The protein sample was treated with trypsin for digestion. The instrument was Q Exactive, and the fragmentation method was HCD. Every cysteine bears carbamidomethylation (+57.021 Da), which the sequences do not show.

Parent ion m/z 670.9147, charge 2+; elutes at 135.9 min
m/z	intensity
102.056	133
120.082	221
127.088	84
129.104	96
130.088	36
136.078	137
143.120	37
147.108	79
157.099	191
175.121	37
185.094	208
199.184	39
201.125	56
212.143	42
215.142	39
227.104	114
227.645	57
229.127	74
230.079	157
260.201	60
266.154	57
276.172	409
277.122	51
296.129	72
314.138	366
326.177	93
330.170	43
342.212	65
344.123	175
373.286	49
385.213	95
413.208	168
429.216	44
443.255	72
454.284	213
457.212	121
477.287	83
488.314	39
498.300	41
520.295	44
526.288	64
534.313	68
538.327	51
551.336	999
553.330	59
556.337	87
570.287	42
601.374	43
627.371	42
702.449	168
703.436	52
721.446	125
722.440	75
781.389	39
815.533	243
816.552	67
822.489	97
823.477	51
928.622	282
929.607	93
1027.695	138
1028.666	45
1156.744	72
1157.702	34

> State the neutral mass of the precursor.
That works out to 1339.815 Da: (m/z − 1.00728) × 2.

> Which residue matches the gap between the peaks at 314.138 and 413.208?
The residue mass of valine (V) is 99.068, which matches the gap of 99.070.

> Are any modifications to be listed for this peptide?
No modification to report.

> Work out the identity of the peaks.
260.201 is y2 +LK, 373.286 is y3 +I, 488.314 is y4 +D, 702.449 is y6 +TL, 815.533 is y7 +L, 928.622 is y8 +L, 1027.695 is y9 +V, 1156.744 is y10 +E, 185.094 is b2 +SP, 314.138 is b3 +E, 413.208 is b4 +V, 526.288 is b5 +L, 129.104 is y1-H2O, 130.088 is y1-NH3, 296.129 is b3-H2O, 157.099 is a2, 385.213 is a4, 498.300 is a5, 326.177 is internal PEV, 330.170 is internal TLD, 443.255 is internal LTLD, 102.056 is imm E

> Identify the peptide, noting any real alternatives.
SPEVLLTLDILK
Confidence: 99%

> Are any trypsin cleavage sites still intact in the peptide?
Missed cleavages: none.